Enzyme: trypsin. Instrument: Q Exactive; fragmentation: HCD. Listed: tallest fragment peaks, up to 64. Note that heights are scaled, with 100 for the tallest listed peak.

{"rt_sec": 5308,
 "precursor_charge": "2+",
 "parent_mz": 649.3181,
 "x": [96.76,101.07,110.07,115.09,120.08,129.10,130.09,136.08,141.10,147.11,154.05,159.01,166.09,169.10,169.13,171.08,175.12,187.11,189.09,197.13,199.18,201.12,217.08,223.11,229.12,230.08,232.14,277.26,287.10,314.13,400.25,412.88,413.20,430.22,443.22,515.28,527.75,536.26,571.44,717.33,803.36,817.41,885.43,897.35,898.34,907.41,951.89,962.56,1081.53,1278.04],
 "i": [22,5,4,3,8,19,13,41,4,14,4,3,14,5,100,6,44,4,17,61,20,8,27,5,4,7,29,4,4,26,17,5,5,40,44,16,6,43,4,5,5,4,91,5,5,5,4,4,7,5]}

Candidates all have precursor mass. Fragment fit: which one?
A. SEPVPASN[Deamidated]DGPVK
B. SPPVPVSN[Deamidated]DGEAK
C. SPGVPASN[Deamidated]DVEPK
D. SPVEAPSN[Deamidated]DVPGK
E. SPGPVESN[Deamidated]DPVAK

It is A, SEPVPASN[Deamidated]DGPVK. The b and y ion matches total 9 for A, 1 for B, 1 for C, 7 for D and 1 for E.

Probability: 98%
Annotated peaks: 129.10 -> y1-18, 130.09 -> y1-17, 147.11 -> y1, 189.09 -> a2, 217.08 -> b2, 314.13 -> b3, 400.25 -> y4, 413.20 -> b4, 443.22 -> y9^2, 515.28 -> y5, 717.33 -> y7, 885.43 -> y9